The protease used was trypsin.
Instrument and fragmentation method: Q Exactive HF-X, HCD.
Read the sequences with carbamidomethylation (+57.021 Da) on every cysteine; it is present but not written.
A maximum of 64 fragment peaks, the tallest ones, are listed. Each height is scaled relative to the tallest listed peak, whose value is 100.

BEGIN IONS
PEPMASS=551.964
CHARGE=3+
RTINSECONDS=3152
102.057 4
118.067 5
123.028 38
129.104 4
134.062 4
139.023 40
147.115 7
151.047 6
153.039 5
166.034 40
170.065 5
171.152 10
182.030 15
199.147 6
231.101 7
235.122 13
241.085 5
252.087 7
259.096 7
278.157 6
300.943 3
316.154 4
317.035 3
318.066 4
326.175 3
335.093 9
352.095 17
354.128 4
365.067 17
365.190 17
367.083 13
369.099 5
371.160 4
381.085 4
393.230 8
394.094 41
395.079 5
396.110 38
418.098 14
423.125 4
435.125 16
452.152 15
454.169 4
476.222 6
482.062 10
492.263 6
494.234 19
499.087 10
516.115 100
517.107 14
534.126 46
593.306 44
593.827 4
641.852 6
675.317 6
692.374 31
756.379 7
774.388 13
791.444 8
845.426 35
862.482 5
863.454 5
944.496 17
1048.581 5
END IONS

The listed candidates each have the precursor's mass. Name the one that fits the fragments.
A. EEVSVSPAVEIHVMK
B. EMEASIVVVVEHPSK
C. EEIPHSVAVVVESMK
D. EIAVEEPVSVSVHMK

C
Count the b and y ions that match: 3 for A, 1 for B, 11 for C and 3 for D.

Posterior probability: 99%
Identified fragments:
* 593.306 = y5
* 845.426 = b8-H2O
* 692.374 = y6
* 494.234 = y4
* 944.496 = b9-H2O
* 365.190 = y3
* 774.388 = b7-H2O
* 791.444 = y7
* 147.115 = y1
* 259.096 = b2
* 231.101 = a2
* 278.157 = y2
* 476.222 = y4-H2O
* 641.852 = y12++
* 675.317 = b6-H2O
* 492.263 = internal PHSVA
* 862.482 = y8
* 241.085 = b2-H2O
* 1048.581 = y10
* 129.104 = y1-H2O
* 316.154 = internal VES
* 102.057 = a1